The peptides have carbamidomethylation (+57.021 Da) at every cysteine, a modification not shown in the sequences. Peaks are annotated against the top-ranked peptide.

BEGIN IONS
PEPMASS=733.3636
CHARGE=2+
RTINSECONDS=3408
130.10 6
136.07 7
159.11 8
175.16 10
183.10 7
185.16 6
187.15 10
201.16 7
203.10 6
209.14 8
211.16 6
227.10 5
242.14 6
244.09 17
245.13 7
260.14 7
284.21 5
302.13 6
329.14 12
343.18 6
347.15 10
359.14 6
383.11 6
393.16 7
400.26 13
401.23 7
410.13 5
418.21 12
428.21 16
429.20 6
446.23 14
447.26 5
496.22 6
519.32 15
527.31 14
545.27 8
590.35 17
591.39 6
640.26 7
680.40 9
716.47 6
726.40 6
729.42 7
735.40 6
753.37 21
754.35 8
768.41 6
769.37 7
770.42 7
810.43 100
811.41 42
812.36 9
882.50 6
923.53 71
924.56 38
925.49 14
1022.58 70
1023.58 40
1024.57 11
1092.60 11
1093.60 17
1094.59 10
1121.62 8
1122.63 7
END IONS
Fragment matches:
y1 +R: 175.16
y6: 768.41
b2 +WG: 244.09
b7: 769.37
y3-17: 418.21
b6-18: 680.40
b8-18: 882.50
a3: 347.15
imm Y: 136.07
Suggested sequence: WGMPLLAMMYPR (prob. 90%)
Calculated monoisotopic mass: 1464.7080 Da | Backbone bonds with an ion: 4 of 11 | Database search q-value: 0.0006 | From protein: 2-amino-3,7-dideoxy-D-threo-hept-6-ulosonate synthase (aroA', A9A236) | Species: Nitrosopumilus maritimus | Order not fixed by the main ion series: W1-G2, M3-L6, M8-P11

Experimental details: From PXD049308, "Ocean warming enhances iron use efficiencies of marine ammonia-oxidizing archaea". The sample is from Nitrosopumilus maritimus SCM1. Conditions of this sample: strain: SCM1; material: whole cells; medium: trace metal clean medium with 1 mM ammonia. Cleaved with trypsin. The instrument was Orbitrap Fusion. MS2 resolution: low (0.5 m/z tolerance).